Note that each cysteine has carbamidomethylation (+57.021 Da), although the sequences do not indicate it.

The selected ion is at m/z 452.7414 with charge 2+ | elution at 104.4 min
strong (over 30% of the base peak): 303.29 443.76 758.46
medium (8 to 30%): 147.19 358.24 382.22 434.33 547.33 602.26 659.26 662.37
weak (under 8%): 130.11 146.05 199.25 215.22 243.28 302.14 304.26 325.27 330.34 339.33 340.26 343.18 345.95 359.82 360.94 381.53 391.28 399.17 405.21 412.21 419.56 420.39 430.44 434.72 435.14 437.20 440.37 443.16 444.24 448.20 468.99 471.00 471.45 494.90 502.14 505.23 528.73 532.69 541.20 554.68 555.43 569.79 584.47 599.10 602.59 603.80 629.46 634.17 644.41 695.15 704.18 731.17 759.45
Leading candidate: (+27.99)-LTDLMGVK (prob. 90%)
Molecular formula: C39H69N9O13S
Monoisotopic mass: 903.4736 Da
Share of listed intensity explained: 77%
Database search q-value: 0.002
Protein's organism: Prymnesium parvum
Precursor neutral mass: 903.468 Da
Labelled peaks: y1+ = 147.19; y3+ = 303.29; y4+ = 434.33; y5+ = 547.33; y6+ = 662.37; y7++ = 382.22; b2+ = 243.28; b3+ = 358.24; b4+ = 471.45; b5+ = 602.26; b6+ = 659.26; b7+ = 758.46; y1-NH3+ = 130.11; y6-H2O+ = 644.41; b3-H2O+ = 340.26; b5-H2O+ = 584.47; a3+ = 330.34; prec-H2O++ = 443.76; b7+ 13C = 759.45

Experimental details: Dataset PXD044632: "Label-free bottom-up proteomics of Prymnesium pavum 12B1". Taxonomy: Prymnesium parvum. Conditions of this sample: strain: 12B1; material: lyophilized cell pellet; extract: tryptic peptides (urea/SDS lysate). Digestion enzyme: trypsin. How were the spectra acquired? On Orbitrap Fusion, using CID. Fragments were measured at unit resolution, so match them within 0.5 m/z.